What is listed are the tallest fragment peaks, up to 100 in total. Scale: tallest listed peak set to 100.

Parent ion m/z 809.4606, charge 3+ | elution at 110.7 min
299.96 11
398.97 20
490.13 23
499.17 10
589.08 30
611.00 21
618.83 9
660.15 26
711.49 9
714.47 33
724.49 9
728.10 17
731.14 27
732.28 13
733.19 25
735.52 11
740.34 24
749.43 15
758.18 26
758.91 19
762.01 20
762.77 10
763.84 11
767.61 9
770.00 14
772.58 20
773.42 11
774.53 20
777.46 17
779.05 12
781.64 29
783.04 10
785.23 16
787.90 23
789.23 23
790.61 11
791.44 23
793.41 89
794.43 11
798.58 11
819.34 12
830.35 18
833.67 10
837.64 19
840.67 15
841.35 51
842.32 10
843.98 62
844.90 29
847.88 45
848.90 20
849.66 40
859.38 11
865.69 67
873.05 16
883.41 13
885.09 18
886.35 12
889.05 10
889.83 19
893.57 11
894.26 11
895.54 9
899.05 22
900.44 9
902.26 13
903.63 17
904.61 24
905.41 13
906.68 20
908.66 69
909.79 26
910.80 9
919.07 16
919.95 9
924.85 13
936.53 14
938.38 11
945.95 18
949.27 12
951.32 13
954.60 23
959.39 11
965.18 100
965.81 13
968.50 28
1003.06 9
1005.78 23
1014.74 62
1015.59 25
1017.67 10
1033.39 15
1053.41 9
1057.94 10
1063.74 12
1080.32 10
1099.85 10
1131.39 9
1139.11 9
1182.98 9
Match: DLAVVLETAPVLTALDIFVDRR
Probability correct: 90%
Modifications: none
Elemental formula: C110H184N28O33
Theoretical neutral mass: 2425.3581 Da
Error: +0.8 ppm
Matched intensity: 27%
Measured neutral mass: 2425.360 Da
Order not fixed by the main ion series: D1-L2, A3-V4, P10-V11, L12-A14, L15-R22
Explained peaks:
m/z 660.15: y11++
m/z 740.34: b7
m/z 758.18: y13++
m/z 793.41: y14++
m/z 841.35: b8
m/z 842.32: b8 iso1
m/z 843.98: y15++
m/z 908.66: y16++
m/z 965.18: y17++
m/z 1014.74: y18++
m/z 1033.39: y8
m/z 1099.85: y20++

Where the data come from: The digesting enzyme was trypsin. Fragmentation method: CID. Fragments were measured at unit resolution, so match them within 0.5 m/z.